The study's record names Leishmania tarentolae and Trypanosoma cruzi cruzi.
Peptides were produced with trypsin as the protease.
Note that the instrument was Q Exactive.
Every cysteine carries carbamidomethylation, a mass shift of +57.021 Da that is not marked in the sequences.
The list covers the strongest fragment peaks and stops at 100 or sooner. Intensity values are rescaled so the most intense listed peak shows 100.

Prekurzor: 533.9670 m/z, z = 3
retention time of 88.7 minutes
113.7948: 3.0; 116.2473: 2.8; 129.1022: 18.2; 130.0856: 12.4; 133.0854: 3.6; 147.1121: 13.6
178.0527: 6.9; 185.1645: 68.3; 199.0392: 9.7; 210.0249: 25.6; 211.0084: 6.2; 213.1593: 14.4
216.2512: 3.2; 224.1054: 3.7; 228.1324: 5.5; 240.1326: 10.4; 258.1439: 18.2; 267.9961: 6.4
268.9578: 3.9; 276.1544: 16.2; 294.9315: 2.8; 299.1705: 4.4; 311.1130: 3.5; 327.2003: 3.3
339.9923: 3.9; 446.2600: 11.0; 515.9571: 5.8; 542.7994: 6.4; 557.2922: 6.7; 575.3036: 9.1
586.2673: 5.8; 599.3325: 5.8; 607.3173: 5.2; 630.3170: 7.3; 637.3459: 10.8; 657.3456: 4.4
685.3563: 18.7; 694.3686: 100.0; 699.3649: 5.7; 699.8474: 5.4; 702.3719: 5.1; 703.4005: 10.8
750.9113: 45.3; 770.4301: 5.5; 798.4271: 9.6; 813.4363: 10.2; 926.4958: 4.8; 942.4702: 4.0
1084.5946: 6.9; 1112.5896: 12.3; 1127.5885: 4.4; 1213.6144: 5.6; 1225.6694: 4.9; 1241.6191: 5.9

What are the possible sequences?
VINWREVKEGIEK
Posterior probability: 99%
Competing matches: none

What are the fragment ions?
694.3686 y11 2+
185.1645 a2
750.9113 y12 2+
685.3563 y11-H2O 2+
258.1439 y2-H2O
129.1022 y1-H2O
276.1544 y2
213.1593 b2
147.1121 y1
130.0856 y1-NH3
446.2600 y4
637.3459 y10 2+
703.4005 y6
798.4271 b6
575.3036 y5
557.2922 y5-H2O
228.1324 int IN
770.4301 a6
327.2003 b3

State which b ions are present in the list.
b2, b3 and b6.

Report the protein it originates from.
Uncharacterized protein (ECC02_003325, A0A7J6YAK2, Trypanosoma cruzi), residues 539 to 551 (shared; other genes: 3).